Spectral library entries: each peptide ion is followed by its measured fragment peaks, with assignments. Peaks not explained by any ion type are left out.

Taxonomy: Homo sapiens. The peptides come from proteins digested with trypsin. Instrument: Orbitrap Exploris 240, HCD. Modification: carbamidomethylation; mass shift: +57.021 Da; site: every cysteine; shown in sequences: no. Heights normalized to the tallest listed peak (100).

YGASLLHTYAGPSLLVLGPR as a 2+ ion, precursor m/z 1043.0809
(175.120,6) y1
(221.093,6) b2
(239.115,14) HT internal
(251.150,12) LH internal
(329.191,16) y3
(361.149,7) b4-H2O
(464.251,14) a5
(474.236,11) b5-H2O
(492.245,6) b5
(577.337,7) a6
(587.325,7) b6-H2O
(605.327,7) b6
(654.429,6) y6
(714.394,15) a7
(731.912,29) y14-H2O^2
(740.917,26) y14^2
(742.386,32) b7
(825.426,11) b8-H2O
(843.435,23) b8
(951.602,24) y9
(988.488,11) b9-H2O
(1006.497,10) b9
(1008.624,61) y10
(1077.536,15) b10
(1079.658,55) y11
(1242.720,67) y12
(1343.768,100) y13
(1462.829,11) y14-H2O
(1463.803,6) y14-NH3
(1480.828,73) y14
(1593.917,21) y15
Estimated confidence: 0.99

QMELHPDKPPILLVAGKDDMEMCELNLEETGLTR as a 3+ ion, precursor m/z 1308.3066
(389.148,26) b3
(502.235,16) b4
(547.322,26) y5
(611.295,24) a5
(621.286,24) b5-H2O
(622.266,51) b5-NH3
(639.290,66) b5
(676.369,24) y6
(805.407,33) y7
(834.352,21) b7-NH3
(918.490,20) y8
(962.439,16) b8-NH3
(1032.529,39) y9
(1120.997,20) y19^2
(1145.618,24) y10
(1274.671,22) y11
(1302.293,15) parent-H2O^3
(1302.630,100) parent-NH3^3
(1434.688,49) y12
(1472.724,36) y26^2
(1536.767,22) y27^2
(1565.729,48) y13
(1634.294,14) y29-NH3^2
(1642.805,81) y29^2
(1825.825,30) y15
(1940.831,36) y16
(2055.862,43) y17
(2240.971,46) y19
(2312.002,38) y20
(2411.042,17) y21
Estimated confidence: 0.99

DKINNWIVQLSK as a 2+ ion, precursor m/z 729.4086
(216.135,20) a2
(226.119,100) b2-H2O
(228.135,16) IN internal
(229.093,12) NN internal
(234.145,93) y2
(244.129,83) b2
(329.220,14) a3
(339.203,45) b3-H2O
(341.219,15) IVQ internal
(347.229,52) y3
(357.211,46) b3
(415.173,20) NNW internal
(454.233,13) b4-NH3
(457.278,20) y4-H2O
(458.260,27) y4-NH3
(471.258,13) b4
(475.286,48) y4
(528.254,31) INNW internal
(574.356,72) y5
(671.897,13) y11^2
(687.441,53) y6
(720.898,19) parent-NH3^2
(754.361,17) b6-NH3
(771.376,16) b6
(867.443,16) b7-NH3
(873.513,35) y7
(884.468,15) b7
(966.502,14) b8-NH3
(983.532,23) b8
(987.564,35) y8
(1084.584,16) y9-NH3
(1101.603,84) y9
(1111.587,12) b9
(1112.581,15) b9 M+1
(1214.681,43) y10
Estimated confidence: 0.99